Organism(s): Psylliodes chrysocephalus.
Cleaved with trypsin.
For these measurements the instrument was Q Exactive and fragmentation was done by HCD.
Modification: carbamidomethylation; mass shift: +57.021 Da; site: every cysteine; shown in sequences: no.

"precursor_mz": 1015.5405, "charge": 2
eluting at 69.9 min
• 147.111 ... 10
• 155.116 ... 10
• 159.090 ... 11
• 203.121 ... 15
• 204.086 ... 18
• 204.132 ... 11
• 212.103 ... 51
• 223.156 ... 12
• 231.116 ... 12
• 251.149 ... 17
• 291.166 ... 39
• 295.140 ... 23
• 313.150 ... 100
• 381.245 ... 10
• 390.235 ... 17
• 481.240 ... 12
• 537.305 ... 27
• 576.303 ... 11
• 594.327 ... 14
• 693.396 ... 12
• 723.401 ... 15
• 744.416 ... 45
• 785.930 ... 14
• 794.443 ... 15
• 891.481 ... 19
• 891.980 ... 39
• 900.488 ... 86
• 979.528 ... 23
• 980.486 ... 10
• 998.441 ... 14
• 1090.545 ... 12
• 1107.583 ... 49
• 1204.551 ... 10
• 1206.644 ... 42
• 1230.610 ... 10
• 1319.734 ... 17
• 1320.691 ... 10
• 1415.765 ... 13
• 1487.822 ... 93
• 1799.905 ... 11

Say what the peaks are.
y1 +K 147.111
y2 +G 204.132
y3 +S 291.166
y4 +V 390.235
y5 +F 537.305
y7 +SV 723.401
y8 +A 794.443
y10 +NA 979.528
y11 +Q 1107.583
y12 +V 1206.644
y13 +L 1319.734
y15 +PA 1487.822
y15²⁺ 744.416
y18²⁺ +PNT 900.488
b2 +VM 231.116
y11-NH3 1090.545
y16-H2O²⁺ 785.930
y18-H2O²⁺ 891.481
y18-NH3²⁺ 891.980
a2 203.121
int PN 212.103
int PNT-H2O 295.140
int PNT 313.150
int PNTPA 481.240
int PNTPAL 594.327

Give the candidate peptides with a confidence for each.
1) VMPNTPALVQNAASVFVSGK (99%)

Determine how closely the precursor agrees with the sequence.
Computed m/z 1015.5406, giving -0.1 ppm error.

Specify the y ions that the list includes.
y1, y2, y3, y4, y5, y7, y8, y10, y11, y12, y13, y15 and y18.

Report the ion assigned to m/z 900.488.
m/z: 900.488 | Ion: y18²⁺ | Description: the last 18 residues (PNTPALVQNAASVFVSGK), charge 2+

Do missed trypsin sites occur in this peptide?
Missed sites: 0.